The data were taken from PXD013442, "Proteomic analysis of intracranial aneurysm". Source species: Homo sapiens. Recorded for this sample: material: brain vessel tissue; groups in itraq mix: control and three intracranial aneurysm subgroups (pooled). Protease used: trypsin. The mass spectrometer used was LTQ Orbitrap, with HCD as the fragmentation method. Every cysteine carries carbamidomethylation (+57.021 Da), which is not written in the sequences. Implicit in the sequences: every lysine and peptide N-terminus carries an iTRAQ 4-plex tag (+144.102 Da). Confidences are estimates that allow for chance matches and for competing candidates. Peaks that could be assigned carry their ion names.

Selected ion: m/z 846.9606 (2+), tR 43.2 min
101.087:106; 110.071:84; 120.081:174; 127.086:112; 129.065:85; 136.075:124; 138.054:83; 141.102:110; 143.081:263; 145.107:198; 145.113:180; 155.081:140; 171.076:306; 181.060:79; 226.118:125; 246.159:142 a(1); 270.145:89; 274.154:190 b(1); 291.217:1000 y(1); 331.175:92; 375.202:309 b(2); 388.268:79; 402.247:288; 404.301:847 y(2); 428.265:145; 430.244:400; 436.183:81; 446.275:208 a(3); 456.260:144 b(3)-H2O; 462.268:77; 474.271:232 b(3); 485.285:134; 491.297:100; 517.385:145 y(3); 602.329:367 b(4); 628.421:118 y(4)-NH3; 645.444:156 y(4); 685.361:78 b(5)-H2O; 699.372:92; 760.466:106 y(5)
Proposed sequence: ETVQTTEDQILK - high
Modifications: only the fixed ones; Elemental formula: C67[13C]6H125N17[15N]2O26; Monoisotopic mass: 1691.9185 Da; Backbone bonds with an ion: 9 of 11; Taxon: Homo sapiens; Residues whose order the peaks leave open: T5-E7